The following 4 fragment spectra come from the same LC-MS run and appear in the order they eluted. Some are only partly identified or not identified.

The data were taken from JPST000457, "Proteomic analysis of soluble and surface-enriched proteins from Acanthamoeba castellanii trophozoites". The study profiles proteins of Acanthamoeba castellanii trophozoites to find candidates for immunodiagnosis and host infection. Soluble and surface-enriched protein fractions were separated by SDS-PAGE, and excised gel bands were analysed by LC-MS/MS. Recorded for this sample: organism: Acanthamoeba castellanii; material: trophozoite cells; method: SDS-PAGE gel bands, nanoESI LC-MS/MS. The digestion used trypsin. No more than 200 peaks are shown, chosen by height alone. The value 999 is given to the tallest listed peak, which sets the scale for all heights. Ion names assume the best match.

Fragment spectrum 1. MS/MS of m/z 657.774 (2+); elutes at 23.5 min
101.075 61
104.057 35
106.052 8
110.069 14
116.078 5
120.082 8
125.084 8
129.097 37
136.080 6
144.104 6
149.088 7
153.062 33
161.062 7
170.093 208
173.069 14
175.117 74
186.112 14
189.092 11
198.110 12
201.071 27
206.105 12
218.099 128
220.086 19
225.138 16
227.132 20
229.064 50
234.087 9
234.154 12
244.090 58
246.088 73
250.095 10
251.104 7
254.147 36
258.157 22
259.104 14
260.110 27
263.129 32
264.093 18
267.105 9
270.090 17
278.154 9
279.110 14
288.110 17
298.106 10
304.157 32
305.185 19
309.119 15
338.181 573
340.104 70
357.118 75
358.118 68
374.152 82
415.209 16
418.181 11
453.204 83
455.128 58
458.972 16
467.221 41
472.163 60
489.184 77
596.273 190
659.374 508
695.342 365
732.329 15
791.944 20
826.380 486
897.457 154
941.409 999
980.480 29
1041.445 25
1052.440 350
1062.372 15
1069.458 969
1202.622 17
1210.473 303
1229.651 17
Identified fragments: y1 +R 175.12 | y2 +Y 338.18 | y3 +D 453.20 | y4 +E(+14.02) 596.27 | y5 +V 695.34 | y6 +M 826.38 | y7 +D 941.41 | y8 +Q 1069.46 | b2 +NM 246.09 | b3 +Q 374.15 | b4 +D 489.18 | y8-NH3 1052.44 | b2-NH3 229.06 | b3-NH3 357.12 | a2 218.10 | internal MQ 260.11
Putative IDs:
- NMQDMVE(+14.02)DYR [uncertain]
- NMQDMVED(+14.02)YR [outside chance]

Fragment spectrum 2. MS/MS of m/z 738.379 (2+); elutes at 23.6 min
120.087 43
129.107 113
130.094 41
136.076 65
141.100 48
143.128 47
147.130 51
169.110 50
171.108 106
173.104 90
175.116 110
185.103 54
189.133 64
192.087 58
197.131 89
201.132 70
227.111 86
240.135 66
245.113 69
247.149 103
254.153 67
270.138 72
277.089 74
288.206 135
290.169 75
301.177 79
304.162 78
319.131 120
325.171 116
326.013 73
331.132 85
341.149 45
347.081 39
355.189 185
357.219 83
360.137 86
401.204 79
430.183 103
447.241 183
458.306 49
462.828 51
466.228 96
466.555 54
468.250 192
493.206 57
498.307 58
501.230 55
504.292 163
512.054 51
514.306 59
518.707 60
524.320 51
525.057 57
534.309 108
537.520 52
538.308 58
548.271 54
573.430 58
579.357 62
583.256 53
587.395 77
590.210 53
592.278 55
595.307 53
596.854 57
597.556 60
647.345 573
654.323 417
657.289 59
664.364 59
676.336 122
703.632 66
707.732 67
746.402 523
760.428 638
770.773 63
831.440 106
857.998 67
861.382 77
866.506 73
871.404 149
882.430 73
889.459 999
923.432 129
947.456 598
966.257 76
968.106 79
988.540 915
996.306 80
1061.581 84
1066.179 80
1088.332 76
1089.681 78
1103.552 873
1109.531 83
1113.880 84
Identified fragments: y1 +R 175.12 | y2 +E 304.16 | y5 +TVE(+14.02) 647.35 | y6 +L 760.43 | y7 +E 889.46 | y8 +V 988.54 | y9 +D 1103.55 | b3-H2O 254.15
Putative IDs:
- VATTDVELTVE(+14.02)ER [favoured]
- VATTDVELTVEE(+14.02)R [outside chance]

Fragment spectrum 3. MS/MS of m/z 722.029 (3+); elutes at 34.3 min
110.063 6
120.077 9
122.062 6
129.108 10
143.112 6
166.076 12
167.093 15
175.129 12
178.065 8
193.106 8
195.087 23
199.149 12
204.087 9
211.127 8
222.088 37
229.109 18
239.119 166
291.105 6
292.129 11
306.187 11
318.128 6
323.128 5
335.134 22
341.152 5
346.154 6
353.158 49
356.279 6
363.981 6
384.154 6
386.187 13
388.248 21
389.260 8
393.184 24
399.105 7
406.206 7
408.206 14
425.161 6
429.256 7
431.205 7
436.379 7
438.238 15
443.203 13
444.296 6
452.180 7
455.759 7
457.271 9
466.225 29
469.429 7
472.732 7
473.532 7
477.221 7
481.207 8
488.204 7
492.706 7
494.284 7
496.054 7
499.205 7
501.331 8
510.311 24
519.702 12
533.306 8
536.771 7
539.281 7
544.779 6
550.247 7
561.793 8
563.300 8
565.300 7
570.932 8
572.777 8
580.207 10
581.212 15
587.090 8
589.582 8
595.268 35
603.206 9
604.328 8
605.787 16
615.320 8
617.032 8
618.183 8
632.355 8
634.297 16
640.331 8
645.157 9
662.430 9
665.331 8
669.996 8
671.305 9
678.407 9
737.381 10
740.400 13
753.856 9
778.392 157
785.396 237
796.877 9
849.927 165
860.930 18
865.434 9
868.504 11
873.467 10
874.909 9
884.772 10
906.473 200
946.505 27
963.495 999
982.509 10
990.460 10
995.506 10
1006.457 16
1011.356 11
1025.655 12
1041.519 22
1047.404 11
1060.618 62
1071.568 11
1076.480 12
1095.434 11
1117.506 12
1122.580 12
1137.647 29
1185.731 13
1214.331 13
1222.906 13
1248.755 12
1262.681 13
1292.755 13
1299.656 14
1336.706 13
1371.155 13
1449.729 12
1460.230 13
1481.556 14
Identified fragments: y3 +LRR 444.30 | y12^2+ 778.39 | y13^2+ +E(+14.02) 849.93 | y14^2+ +L 906.47 | y15^2+ +N 963.50 | b3 +THN 353.16 | b16^2+ 995.51
Putative IDs:
- THNLE(+14.02)PYFESFINNLRR [outside chance]
- THNLEPYFE(+14.02)SFINNLRR [outside chance]
- THNLEPYFESFINNLR(+14.02)R [outside chance]

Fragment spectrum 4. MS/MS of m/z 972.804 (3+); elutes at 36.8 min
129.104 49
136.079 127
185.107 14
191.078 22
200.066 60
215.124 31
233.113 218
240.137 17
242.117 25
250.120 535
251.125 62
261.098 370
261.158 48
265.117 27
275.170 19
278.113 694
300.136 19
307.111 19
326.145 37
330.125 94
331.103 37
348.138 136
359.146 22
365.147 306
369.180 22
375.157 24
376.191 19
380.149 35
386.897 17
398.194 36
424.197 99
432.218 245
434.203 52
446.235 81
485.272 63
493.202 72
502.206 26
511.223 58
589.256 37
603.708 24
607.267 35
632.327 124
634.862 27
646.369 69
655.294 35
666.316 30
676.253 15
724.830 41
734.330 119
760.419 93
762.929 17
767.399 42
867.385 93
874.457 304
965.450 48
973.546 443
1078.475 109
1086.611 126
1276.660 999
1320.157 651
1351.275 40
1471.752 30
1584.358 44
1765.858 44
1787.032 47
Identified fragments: -
Putative IDs: no peptide assigned